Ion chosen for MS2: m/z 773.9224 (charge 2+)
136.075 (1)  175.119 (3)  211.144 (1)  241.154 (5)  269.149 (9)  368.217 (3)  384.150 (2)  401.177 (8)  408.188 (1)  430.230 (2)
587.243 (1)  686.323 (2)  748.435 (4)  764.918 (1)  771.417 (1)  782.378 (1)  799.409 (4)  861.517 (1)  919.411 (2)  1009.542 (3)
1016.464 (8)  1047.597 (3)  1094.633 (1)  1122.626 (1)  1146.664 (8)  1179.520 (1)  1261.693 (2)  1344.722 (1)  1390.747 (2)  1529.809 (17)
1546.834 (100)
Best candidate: REDVWLPLISYR - 0.99
Modifications: none
Calculated monoisotopic mass: 1545.8304 Da
Matched intensity: 74%
Cleavages seen: 8 of 11
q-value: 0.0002
Precursor neutral mass: 1545.830 Da
Fragment assignments:
m/z 136.075: imm. Y
m/z 175.119: y1
m/z 384.150: b3-NH3
m/z 401.177: b3
m/z 408.188: y3-NH3
m/z 686.323: b5
m/z 748.435: y6
m/z 764.918: prec-H2O 2+
m/z 771.417: a6
m/z 782.378: b6-NH3
m/z 799.409: b6
m/z 861.517: y7
m/z 1009.542: b8
m/z 1047.597: y8
m/z 1094.633: a9
m/z 1122.626: b9
m/z 1146.664: y9
m/z 1261.693: y10
m/z 1546.834: prec

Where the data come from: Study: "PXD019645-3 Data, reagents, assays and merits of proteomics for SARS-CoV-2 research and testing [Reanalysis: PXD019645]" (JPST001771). Cell lysates digested, peptides fractionated into many fractions (possibly stable isotope labelled), analysed by LC-MS/MS on an Orbitrap Fusion Lumos; reanalysed with MaxQuant. Conditions of this sample: material: cells. Peptides were generated by digestion with trypsin. Which instrument? Orbitrap Fusion Lumos.